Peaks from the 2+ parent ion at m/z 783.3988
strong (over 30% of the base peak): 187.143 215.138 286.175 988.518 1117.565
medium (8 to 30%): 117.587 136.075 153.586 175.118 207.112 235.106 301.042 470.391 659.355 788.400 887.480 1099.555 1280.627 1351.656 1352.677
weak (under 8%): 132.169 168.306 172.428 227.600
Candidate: TLAYETVEQLGWR
Posterior probability: 99%
Other candidates: none
Formula: C71H108N18O22
Theoretical neutral mass: 1564.7886 Da
Precursor mass error: -3.5 ppm
Source protein: Threonine synthase (thrC, A0A0K2GD70)
Organism: Nitrospira moscoviensis
Observed mass: 1564.783 Da
Stretches of unproven order: T1-L2, Q9-W12
Fragment assignments:
136.075 immonium Y
175.118 y_1
187.143 a_2
207.112 internal-AY-CO
215.138 b_2
235.106 internal-AY
286.175 b_3
659.355 y_5
788.400 y_6
887.480 y_7
988.518 y_8
1099.555 y_9-H2O
1117.565 y_9
1280.627 y_10
1351.656 y_11

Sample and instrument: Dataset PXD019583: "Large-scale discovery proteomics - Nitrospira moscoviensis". Sample: Nitrospira moscoviensis. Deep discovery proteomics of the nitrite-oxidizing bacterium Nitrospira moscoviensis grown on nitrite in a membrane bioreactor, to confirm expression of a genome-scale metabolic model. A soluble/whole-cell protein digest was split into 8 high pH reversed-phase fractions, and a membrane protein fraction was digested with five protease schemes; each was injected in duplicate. Conditions of this sample: run type: fraction series; strain: M-1; genome: NZ_CP011801.1; material: cells; medium: NOB mineral salts medium with nitrite; setting: membrane bioreactor, steady state; extract: soluble protein fraction, high pH reversed-phase fractionated; fraction: high pH fraction 5. Protease used: trypsin. Instrument used: Q Exactive.